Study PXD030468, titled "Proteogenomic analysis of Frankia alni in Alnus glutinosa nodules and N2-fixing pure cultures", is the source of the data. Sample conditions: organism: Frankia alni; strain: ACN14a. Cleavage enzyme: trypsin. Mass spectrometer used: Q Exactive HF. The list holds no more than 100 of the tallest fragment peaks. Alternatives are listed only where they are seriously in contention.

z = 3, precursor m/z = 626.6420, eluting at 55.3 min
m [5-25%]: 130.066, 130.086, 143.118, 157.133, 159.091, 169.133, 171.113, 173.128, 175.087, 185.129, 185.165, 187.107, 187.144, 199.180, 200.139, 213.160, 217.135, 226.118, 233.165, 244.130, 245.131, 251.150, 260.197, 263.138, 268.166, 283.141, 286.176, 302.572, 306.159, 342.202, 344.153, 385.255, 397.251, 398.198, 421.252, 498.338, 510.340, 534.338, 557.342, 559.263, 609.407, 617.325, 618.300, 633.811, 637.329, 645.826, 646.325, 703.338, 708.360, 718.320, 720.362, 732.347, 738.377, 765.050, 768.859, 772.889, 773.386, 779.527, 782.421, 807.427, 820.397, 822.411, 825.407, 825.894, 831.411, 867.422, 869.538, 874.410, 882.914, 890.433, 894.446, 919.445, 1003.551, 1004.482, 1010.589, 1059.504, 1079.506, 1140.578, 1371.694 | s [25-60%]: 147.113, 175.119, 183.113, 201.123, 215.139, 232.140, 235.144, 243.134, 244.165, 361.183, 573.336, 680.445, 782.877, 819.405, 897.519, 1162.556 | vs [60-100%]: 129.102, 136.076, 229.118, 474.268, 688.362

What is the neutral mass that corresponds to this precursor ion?
First m/z − 1.00728, then × 3: 1876.904 Da.

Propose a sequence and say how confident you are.
1) IDLMDKGTNAVDMLEGR | 99%

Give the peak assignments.
175.12: y1, 201.12: a2, 229.12: b2, 232.14: y2, 342.20: b3, 344.15: y3-NH3, 361.18: y3, 474.27: y4, 645.83: y12^2+, 646.33: y12^2+ M+1, 703.34: y13^2+, 768.86: y14^2+, 773.39: b7, 819.41: y7, 825.41: y15^2+, 874.41: y16-NH3^2+, 882.91: y16^2+, 890.43: y8, 1004.48: y9, 1059.50: b10, 1140.58: b11-H2O, 1162.56: y11

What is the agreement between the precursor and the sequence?
Referenced to the computed m/z of 626.6414, the error is +1.0 ppm.

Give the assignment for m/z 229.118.
Identity of m/z 229.118: b2 - the first 2 residues (ID), charge 1+.

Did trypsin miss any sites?
Count: 1. Location: after K6.